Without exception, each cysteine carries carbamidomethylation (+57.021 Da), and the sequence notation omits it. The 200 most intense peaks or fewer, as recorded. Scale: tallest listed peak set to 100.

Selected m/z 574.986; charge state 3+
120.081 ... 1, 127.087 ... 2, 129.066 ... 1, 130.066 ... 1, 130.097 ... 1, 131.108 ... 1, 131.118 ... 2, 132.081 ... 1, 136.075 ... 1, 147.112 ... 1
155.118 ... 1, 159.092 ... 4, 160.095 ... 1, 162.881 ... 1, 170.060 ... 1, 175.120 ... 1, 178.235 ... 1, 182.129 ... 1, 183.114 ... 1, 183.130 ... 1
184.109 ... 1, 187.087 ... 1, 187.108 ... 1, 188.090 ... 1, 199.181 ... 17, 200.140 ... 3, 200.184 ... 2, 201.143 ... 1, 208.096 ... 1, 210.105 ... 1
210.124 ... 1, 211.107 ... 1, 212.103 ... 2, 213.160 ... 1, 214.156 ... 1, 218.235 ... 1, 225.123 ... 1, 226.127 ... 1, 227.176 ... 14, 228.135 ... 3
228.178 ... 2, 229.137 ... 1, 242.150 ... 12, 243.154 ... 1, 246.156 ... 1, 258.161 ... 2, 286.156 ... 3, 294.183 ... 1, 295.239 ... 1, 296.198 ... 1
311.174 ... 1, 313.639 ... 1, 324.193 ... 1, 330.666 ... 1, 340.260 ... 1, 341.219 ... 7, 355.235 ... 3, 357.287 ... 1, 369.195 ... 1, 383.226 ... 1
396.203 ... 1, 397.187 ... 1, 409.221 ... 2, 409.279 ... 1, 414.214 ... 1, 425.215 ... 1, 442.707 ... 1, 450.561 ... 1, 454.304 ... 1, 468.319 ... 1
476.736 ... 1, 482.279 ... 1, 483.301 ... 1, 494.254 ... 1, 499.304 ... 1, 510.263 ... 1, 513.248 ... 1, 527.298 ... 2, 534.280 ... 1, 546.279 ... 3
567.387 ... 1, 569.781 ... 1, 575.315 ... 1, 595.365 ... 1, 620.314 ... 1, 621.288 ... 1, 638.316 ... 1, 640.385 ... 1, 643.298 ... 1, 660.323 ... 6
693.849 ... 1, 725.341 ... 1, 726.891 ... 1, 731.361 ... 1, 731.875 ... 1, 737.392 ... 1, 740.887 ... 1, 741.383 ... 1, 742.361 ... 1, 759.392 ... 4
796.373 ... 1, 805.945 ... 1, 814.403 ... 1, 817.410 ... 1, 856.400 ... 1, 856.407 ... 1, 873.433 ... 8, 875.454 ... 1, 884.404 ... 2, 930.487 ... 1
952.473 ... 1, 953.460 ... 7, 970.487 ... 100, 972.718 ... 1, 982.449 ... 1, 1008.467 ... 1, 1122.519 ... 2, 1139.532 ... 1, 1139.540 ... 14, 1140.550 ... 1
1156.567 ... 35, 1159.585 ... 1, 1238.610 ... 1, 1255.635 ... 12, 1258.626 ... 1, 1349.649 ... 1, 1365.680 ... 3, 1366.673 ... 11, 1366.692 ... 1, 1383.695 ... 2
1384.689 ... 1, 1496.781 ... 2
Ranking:
  ILLQVWPNVNHYAR: 99%
Modifications: none | Elemental formula: C81H123N23O19 | Matched intensity: 88% | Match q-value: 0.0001 | From protein: Extended synaptotagmin-2-A isoform X1 (LOC113492714, A0A7E5VCV0) | Protein positions: 117-130 | Protein's organism: Trichoplusia ni | Precursor neutral mass: 1721.936 Da | Residues whose order the peaks leave open: none
Ion assignments:
136.08  Y immonium
159.09  W immonium
160.10  W immonium 13C
175.12  y1
184.11  int PN-28
199.18  a2
200.14  int QV-28
200.18  a2 13C
201.14  int QV-28 13C
212.10  int PN
214.16  int LQ-28
227.18  b2
228.14  int QV
228.18  b2 13C
229.14  int QV 13C
242.15  int LQ
243.15  int LQ 13C
246.16  y2
258.16  int VW-28
286.16  int VW
311.17  int PNV
330.67  y5^2+
340.26  b3
341.22  int LQV
355.24  int LLQ
409.22  y3
414.21  int QVW
425.22  int PNVN
454.30  int LLQV
468.32  b4
527.30  int LQVW
546.28  y4
567.39  b5
643.30  y5-17
660.32  y5
725.34  int PNVNHY
742.36  y6-17
759.39  y6
856.41  y7-17
873.43  y7
953.46  y8-17
970.49  y8
1139.54  y9-17
1140.55  y9-17 13C
1156.57  y9
1238.61  y10-17
1255.64  y10
1366.67  y11-17
1383.70  y11
1384.69  y11 13C
1496.78  y12

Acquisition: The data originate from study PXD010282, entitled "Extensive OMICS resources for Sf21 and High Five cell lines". Species in the dataset: Spodoptera frugiperda and Trichoplusia ni. Recorded for this sample: strain: High Five; material: cells; extract: tryptic peptides, high pH reversed-phase prefractionated; method: MaxQuant Andromeda peak list, HCD FTMS. The protein sample was treated with trypsin for digestion. Where isotope peaks gave a fragment's charge, it was converted to its singly charged m/z.